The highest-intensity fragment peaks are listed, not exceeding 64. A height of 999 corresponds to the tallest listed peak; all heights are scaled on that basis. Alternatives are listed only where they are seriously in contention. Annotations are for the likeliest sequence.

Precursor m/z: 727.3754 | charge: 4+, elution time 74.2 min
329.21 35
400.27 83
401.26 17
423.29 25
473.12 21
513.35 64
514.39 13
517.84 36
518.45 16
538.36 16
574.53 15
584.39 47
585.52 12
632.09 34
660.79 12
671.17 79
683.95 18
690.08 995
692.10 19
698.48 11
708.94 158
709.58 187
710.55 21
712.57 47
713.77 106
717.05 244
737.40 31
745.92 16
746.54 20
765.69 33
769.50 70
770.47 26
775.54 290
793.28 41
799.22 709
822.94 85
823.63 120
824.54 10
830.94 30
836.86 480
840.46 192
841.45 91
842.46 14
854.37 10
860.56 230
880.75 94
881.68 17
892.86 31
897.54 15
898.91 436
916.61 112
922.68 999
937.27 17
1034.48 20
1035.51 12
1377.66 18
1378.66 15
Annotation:
* 708.94 = y(14)²⁺
* 473.12 = y(14)³⁺
* 765.69 = y(15)²⁺ +L
* 880.75 = y(17)²⁺ +DD
* 713.77 = y(21)³⁺
* 775.54 = y(23)³⁺ +NA
* 799.22 = y(24)³⁺ +A
* 836.86 = y(25)³⁺ +L
* 860.56 = y(26)³⁺ +A
* 898.91 = y(27)³⁺ +D
* 329.21 = b(3) +[Carbamyl]-VAD
* 400.27 = b(4) +A
* 513.35 = b(5) +L
* 584.39 = b(6) +A
* 769.50 = b(8) +NA
* 840.46 = b(9) +A
* 897.54 = b(10) +G
* 517.84 = b(11)²⁺ +H
* 822.94 = b(17)²⁺ or y(16)²⁺
* 916.61 = y(28)-H2O³⁺ or y(28)-NH3³⁺
* 401.26 = b(4) 13C
* 514.39 = b(5) 13C
* 585.52 = b(6) 13C
* 770.47 = b(8) 13C
* 841.45 = b(9) 13C
Top hit: [Carbamyl]-VADALANAAGHLDDLPGALSALSDLHAHK, 90%
Modifications: carbamylation on the N-terminus; Molecular formula: C125H200N38O42; Theoretical neutral mass: 2905.4682 Da; Cleavages seen: 12 of 28; Precursor neutral mass: 2905.472 Da

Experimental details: Source species: Mus musculus. The protein sample was treated with trypsin for digestion. Which instrument and fragmentation? Orbitrap Fusion ETD and CID. MS2 resolution: low (0.5 m/z tolerance).